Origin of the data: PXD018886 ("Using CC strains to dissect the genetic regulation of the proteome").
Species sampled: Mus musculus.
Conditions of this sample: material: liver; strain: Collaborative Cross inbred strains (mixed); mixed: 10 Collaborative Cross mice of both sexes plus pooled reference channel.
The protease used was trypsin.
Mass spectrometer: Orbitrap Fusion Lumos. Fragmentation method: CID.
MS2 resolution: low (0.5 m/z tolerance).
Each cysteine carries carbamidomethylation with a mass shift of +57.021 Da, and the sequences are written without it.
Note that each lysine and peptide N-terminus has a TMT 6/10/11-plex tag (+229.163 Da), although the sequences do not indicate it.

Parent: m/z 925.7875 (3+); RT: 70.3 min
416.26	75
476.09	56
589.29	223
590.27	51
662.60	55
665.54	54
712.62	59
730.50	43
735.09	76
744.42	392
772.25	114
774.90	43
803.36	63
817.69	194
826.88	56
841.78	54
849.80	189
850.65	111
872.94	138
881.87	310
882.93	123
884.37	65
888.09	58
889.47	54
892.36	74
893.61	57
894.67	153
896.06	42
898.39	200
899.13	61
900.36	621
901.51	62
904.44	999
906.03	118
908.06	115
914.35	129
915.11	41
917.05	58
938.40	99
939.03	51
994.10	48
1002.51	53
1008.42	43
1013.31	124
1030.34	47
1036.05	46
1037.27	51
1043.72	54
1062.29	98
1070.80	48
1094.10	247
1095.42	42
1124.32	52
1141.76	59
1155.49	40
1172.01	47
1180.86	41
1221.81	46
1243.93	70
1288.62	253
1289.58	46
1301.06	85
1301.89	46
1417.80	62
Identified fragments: 900.36 -> y8 | 744.42 -> b13++ | 881.87 -> b15++ | 1288.62 -> y11 | 1094.10 -> b19++ | 589.29 -> y5 | 817.69 -> b14++ | 894.67 -> y15++ | 872.94 -> b15-H2O++ | 1013.31 -> y9 | 772.25 -> b6 | 938.40 -> b16++ | 1301.06 -> b23++ | 416.26 -> b2 | 803.36 -> y7 | 1417.80 -> y12 | 901.51 -> y8 13C | 476.09 -> y4 | 1002.51 -> y18++ | 590.27 -> y5 13C | 1289.58 -> y11 13C
Interpretation: ADVGSIGGTM(+15.99)SHEFQLPVDIGEDR (confidence 99%)
Modified residues: oxidation on M10; Molecular formula: C115[13C]4H188N31[15N]O42S; Monoisotopic mass: 2774.3384 Da; Bonds covered: 12 of 23; Organism: Mus musculus; Residues whose order the peaks leave open: A1-D2, V3-I6, G7-T9, M10-H12, V18-D19, G21-D23